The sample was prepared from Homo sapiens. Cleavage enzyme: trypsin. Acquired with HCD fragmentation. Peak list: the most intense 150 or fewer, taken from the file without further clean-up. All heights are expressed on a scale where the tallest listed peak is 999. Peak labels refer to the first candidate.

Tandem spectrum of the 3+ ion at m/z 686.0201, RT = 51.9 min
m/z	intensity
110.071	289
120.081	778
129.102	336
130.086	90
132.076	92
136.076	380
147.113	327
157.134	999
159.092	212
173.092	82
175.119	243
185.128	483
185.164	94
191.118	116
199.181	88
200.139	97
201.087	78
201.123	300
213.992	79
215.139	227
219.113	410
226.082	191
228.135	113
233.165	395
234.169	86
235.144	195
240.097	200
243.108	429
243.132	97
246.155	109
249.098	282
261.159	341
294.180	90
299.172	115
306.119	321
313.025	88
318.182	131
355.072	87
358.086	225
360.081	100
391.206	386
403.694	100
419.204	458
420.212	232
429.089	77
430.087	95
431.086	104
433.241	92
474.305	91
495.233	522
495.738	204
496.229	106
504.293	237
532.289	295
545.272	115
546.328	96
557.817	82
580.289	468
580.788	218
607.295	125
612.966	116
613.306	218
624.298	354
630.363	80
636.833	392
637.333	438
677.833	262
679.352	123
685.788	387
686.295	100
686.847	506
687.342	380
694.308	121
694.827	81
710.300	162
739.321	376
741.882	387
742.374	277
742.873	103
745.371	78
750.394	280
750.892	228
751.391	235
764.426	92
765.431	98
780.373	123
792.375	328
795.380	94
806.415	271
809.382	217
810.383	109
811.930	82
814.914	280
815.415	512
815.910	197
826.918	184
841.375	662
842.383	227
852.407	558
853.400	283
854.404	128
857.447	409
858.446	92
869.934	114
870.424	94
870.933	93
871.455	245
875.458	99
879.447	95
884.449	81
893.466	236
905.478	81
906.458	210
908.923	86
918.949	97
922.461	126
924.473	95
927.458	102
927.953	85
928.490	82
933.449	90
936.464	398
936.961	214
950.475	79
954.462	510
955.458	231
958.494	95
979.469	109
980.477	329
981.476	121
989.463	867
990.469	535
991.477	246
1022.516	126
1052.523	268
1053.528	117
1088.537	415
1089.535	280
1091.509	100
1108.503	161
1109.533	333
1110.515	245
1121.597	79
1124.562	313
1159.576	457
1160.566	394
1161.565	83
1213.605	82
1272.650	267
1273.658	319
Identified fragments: 175.12 is y_1 +R; 624.30 is y_5; 739.32 is y_6 +D; 852.41 is y_7 +I; 989.46 is y_8 +H; 495.23 is y_8(2+); 1088.54 is y_9 +V; 1159.58 is y_10 +A; 580.29 is y_10(2+); 1272.65 is y_11 +I; 636.83 is y_11(2+); 750.39 is y_13(2+) +QV; 814.91 is y_14(2+) +E; 185.13 is b_2 +AL; 299.17 is b_3 +N; 875.46 is b_16(2+); 741.88 is y_13-17(2+); 806.42 is y_14-17(2+); 869.93 is y_15-18(2+); 870.42 is y_15-17(2+); 927.46 is y_16-17(2+); 879.45 is b_8-17; 157.13 is a_2; 110.07 is H immonium; 120.08 is F immonium; 495.74 is y_8(2+) 13C; 580.79 is y_10(2+) 13C; 637.33 is y_11(2+) 13C; 750.89 is y_13(2+) 13C; 751.39 is y_13(2+) 13C2; 815.42 is y_14(2+) 13C; 815.91 is y_14(2+) 13C2; 870.93 is y_15-17(2+) 13C; 927.95 is y_16-17(2+) 13C; 990.47 is y_8 13C; 991.48 is y_8 13C2; 1089.54 is y_9 13C; 1273.66 is y_11 13C
Peptide matches:
1. ALNQEQVIAVHIDNGFMR isolated at M+1 - high, 90%
Formula: C89H143N27O27S
Matched intensity: 38%
From protein: GMP synthase [glutamine-hydrolyzing] (GMPS, P49915)
Organism: Homo sapiens
Residues the ladder does not order: A1-L2, Q6-V7, N14-F16